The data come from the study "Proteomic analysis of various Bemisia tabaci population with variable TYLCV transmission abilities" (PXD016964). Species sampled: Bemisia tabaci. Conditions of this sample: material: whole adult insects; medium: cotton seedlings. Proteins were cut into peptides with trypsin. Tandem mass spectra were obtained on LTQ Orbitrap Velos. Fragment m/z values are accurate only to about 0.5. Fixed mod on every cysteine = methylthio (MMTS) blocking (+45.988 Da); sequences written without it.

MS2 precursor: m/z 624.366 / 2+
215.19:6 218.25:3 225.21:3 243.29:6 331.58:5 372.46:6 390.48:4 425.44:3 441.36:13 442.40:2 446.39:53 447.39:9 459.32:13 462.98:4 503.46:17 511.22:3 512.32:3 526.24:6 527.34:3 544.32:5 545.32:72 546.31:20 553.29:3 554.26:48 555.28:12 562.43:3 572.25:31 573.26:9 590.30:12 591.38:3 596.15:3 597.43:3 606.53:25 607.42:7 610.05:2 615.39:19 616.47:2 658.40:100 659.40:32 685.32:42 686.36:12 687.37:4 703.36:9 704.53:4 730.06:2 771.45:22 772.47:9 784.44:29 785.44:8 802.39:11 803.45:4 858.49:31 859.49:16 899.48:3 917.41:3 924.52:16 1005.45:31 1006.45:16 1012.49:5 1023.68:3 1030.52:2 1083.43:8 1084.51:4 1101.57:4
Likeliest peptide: ELFSLLVDLAK, 99%
Modifications: none
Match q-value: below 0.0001
Precursor neutral mass: 1246.717 Da
Stretches of unproven order: E1-L2, A10-K11
Peak labels: 215.19 (a(2)+) | 218.25 (y(2)+) | 225.21 (b(2)-H2O+) | 446.39 (y(4)+) | 447.39 (y(4)+ 13C) | 459.32 (b(4)-H2O+) | 503.46 (y(9)++) | 545.32 (y(5)+) | 546.31 (y(5)+ 13C) | 572.25 (b(5)-H2O+) | 573.26 (b(5)-H2O+ 13C) | 590.30 (b(5)+) | 591.38 (b(5)+ 13C) | 615.39 (precursor-H2O++) | 658.40 (y(6)+) | 659.40 (y(6)+ 13C) | 685.32 (b(6)-H2O+) | 686.36 (b(6)-H2O+ 13C) | 703.36 (b(6)+) | 704.53 (b(6)+ 13C) | 771.45 (y(7)+) | 772.47 (y(7)+ 13C) | 784.44 (b(7)-H2O+) | 785.44 (b(7)-H2O+ 13C) | 802.39 (b(7)+) | 803.45 (b(7)+ 13C) | 858.49 (y(8)+) | 859.49 (y(8)+ 13C) | 899.48 (b(8)-H2O+) | 917.41 (b(8)+) | 1005.45 (y(9)+) | 1006.45 (y(9)+ 13C) | 1012.49 (b(9)-H2O+) | 1030.52 (b(9)+)